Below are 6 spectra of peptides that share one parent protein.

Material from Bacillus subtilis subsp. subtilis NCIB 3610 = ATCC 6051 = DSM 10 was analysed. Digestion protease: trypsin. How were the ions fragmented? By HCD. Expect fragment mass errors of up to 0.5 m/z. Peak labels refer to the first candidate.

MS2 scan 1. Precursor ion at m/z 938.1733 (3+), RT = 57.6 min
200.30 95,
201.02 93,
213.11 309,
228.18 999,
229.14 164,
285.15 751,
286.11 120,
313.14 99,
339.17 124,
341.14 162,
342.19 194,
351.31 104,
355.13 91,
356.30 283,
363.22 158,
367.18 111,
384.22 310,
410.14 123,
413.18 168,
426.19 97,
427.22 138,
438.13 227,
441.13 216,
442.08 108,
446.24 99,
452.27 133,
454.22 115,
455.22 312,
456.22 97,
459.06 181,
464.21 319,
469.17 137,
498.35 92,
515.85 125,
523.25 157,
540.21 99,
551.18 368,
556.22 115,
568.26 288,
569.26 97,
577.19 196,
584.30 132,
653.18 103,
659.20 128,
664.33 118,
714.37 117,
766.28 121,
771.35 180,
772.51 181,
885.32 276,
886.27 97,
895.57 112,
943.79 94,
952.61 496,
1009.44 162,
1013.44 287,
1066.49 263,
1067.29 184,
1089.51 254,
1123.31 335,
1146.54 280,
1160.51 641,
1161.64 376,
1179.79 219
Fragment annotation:
228.18 b2
285.15 b3
363.22 y3
367.18 b4-17
384.22 b4
427.22 a5
455.22 b5
456.22 b5 13C
464.21 y4
515.85 y14^3
568.26 b6
569.26 b6 13C
577.19 y5
664.33 b7-17
714.37 y6
771.35 y7
885.32 y8
886.27 y8 13C
895.57 y17^2
952.61 y19^2
1009.44 y20^2
1013.44 y9
1066.49 y21^2
1123.31 y22^2
1160.51 y10
1161.64 y10 13C
1179.79 y23^2
Assignment: NLGVALIDIGGGSTTIAVFQNGHLTSTR 99%

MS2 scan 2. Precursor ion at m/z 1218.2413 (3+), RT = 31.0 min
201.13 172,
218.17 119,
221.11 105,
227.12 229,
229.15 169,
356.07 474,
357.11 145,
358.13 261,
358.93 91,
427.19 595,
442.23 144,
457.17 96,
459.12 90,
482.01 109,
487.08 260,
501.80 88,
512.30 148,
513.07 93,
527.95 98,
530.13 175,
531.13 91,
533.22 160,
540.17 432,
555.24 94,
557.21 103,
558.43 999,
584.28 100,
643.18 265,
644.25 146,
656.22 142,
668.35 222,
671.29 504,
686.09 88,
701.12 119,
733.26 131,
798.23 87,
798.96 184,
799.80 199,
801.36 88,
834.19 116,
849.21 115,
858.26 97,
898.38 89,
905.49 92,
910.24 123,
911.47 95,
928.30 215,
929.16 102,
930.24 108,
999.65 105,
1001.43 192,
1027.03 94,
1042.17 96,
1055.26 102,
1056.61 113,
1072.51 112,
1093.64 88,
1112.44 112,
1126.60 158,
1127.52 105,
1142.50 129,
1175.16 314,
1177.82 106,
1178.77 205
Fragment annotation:
227.12 y2-17
229.15 b2
358.13 b3
358.93 b3 13C
487.08 b4
540.17 b5-18
558.43 b5
656.22 y5
671.29 b6
801.36 b15^2
928.30 b8
929.16 b8 13C
930.24 b17^2
1112.44 b10
1126.60 y9
1127.52 y9 13C
Assignment: MPEEAIQEIAVSSSEEQEQHHHQNEVQQRPK 99%

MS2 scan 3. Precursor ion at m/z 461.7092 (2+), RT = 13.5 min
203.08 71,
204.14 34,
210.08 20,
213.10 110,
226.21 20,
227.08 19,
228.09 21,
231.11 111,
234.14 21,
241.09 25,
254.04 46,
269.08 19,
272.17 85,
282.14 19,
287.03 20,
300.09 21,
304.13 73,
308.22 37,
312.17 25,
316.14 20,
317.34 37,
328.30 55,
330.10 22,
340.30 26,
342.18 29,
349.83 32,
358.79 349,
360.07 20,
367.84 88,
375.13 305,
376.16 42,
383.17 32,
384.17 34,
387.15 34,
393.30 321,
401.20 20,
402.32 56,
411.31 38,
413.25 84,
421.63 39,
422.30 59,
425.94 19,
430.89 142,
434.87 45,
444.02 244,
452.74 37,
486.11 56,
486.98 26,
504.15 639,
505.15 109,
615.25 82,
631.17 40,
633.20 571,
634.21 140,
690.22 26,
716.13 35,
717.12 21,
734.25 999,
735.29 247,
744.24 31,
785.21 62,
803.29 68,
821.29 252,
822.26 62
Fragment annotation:
272.17 b3-18
287.03 y2-17
304.13 y2
358.79 y6-18^2
367.84 y6^2
375.13 y3
376.16 y3 13C
486.11 y4-18
504.15 y4
505.15 y4 13C
615.25 y5-18
633.20 y5
634.21 y5 13C
734.25 y6
735.29 y6 13C
803.29 y7-18
821.29 y7
822.26 y7 13C
Assignment: TSTEEAER 99%

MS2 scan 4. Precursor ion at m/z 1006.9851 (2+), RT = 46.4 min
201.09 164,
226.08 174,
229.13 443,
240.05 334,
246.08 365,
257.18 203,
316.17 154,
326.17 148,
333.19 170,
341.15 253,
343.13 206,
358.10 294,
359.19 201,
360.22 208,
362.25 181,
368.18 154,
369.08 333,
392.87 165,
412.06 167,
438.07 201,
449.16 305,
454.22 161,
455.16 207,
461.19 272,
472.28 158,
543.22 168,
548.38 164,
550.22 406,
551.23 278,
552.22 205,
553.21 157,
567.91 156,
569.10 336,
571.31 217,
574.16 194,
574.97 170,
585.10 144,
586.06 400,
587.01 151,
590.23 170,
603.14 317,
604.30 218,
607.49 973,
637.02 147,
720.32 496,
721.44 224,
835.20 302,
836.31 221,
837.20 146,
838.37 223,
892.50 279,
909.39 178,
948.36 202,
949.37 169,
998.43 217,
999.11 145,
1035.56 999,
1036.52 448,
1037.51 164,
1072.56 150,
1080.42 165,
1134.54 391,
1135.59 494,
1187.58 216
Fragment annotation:
246.08 b2
343.13 b3-17
360.22 b3
362.25 y3
449.16 y4
550.22 y5
567.91 y11^2
585.10 b5-18
586.06 b5-17
587.01 b5-17 13C
590.23 y6-17
603.14 b5
720.32 y7
721.44 y7 13C
835.20 y8
948.36 y9
1035.56 y10
1036.52 y10 13C
1134.54 y11
Assignment: MNNNELYVSLDIGTSNTK 99%

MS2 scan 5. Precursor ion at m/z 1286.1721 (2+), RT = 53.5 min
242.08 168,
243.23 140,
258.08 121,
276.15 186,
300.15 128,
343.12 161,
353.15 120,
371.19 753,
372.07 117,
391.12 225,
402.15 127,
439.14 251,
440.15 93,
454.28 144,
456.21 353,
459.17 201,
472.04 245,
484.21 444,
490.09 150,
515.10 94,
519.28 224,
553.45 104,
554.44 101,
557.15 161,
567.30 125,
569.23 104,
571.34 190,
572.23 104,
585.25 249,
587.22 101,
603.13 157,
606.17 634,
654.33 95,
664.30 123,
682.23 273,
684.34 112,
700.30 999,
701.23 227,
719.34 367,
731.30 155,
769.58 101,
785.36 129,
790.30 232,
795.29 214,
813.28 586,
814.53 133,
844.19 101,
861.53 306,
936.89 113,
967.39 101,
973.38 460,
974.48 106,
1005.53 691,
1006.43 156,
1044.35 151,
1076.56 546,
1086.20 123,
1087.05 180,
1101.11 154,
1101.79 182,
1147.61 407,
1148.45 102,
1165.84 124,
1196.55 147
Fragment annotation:
242.08 b3
258.08 y2-18
276.15 y2
343.12 a4
353.15 b4-18
371.19 b4
372.07 b4 13C
391.12 y3
456.21 a5
484.21 b5
519.28 y4
567.30 b6-18
585.25 b6
606.17 y5
682.23 b7-18
700.30 b7
701.23 b7 13C
719.34 y6
785.36 a8
790.30 y7
795.29 b8-18
813.28 b8
861.53 y8
973.38 b9
974.48 b9 13C
1005.53 y10
1006.43 y10 13C
1076.56 y11
1101.11 y21^2
1147.61 y12
1148.45 y12 13C
1196.55 b11-18
Assignment: AGIEITDIC(cam)LQPLAAGSAALSKDEK 99%

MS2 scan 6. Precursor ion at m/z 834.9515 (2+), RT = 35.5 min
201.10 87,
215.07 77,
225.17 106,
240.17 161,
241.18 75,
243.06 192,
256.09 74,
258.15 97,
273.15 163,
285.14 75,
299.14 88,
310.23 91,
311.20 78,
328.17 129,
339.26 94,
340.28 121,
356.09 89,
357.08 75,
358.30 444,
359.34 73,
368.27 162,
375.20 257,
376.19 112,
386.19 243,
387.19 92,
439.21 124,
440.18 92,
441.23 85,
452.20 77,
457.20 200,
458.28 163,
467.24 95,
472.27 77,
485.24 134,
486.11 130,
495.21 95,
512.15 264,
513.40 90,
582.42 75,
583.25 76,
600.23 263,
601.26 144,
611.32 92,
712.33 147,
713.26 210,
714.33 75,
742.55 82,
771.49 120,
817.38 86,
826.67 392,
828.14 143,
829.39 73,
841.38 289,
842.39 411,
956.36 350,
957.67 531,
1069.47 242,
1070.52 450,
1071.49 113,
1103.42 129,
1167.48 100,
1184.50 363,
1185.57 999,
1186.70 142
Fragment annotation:
256.09 b3-17
273.15 b3
375.20 y3
386.19 b4
457.20 a5
467.24 b5-18
485.24 b5
495.21 y4-17
512.15 y4
582.42 b6-18
583.25 b6-17
600.23 b6
611.32 y5
712.33 y6
713.26 b7
714.33 b7 13C
742.55 y13^2
826.67 p-17^2
841.38 y7
956.36 y8
1069.47 y9
1167.48 y10-17
1184.50 y10
Assignment: KGSIVDIDETVHSIR 99%

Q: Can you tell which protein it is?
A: Cell division protein FtsA (ftsA, P28264).

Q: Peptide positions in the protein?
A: MNNNELYVSLDIGTSNTK (1-18), KGSIVDIDETVHSIR (44-58), AGIEITDICLQPLAAGSAALSKDEK (176-200), NLGVALIDIGGGSTTIAVFQNGHLTSTR (201-228), TSTEEAER (247-254), MPEEAIQEIAVSSSEEQEQHHHQNEVQQRPK (386-416).

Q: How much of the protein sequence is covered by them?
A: Residues covered: 125; residues in the protein: 440; coverage: 28%.